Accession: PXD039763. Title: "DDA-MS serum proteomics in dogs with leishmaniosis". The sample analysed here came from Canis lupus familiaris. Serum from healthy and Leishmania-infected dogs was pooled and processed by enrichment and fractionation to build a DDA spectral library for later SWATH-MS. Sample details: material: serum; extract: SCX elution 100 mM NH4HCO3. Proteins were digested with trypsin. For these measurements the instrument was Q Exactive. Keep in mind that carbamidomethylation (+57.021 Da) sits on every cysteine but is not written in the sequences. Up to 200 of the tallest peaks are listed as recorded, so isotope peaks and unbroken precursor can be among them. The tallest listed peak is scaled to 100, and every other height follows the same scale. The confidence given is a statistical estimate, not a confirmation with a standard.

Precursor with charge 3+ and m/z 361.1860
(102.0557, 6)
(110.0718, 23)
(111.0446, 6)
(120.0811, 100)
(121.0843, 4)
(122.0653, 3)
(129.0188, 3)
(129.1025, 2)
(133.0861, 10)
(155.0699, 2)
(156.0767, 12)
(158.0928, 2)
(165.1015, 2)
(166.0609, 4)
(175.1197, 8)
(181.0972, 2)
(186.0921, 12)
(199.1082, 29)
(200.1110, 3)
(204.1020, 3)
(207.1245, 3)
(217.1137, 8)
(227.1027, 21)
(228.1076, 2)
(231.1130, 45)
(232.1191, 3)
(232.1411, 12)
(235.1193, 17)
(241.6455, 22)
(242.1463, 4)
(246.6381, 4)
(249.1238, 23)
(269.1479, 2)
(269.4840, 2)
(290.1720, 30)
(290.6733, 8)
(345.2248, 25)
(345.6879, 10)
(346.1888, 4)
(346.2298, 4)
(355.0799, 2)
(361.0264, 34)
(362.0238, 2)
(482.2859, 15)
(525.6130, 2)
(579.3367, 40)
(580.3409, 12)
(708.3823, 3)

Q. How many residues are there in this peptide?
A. A total of 9 residues.

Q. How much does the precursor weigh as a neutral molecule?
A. Result 1080.536 Da; calc: (m/z − 1.00728) × 3.

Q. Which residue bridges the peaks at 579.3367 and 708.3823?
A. gap=129.0456; residue=glutamate (E); residue mass=129.0426

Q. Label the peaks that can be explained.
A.
  175.1197 y1+ +R
  232.1411 y2+ +G
  345.2248 y3+ +L
  482.2859 y4+ +H
  241.6455 y4++
  579.3367 y5+ +P
  290.1720 y5++
  708.3823 y6+ +E
  269.1479 y7+++ +P
  158.0928 y1-NH3+
  345.6879 y6-H2O++
  102.0557 a1+
  249.1238 a2+
  199.1082 PE-CO internal
  207.1245 PH-CO internal
  227.1027 PE internal
  235.1193 PH internal
  110.0718 H immonium
  120.0811 F immonium
  121.0843 F immonium M+1
  200.1110 PE-CO internal M+1
  228.1076 PE internal M+1
  242.1463 y4++ M+1
  269.4840 y7+++ M+1
  290.6733 y5++ M+1
  346.1888 y6-H2O++ M+1
  346.2298 y3+ M+1
  580.3409 y5+ M+1

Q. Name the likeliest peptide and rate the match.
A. EFPEPHLGR - very strong, 99%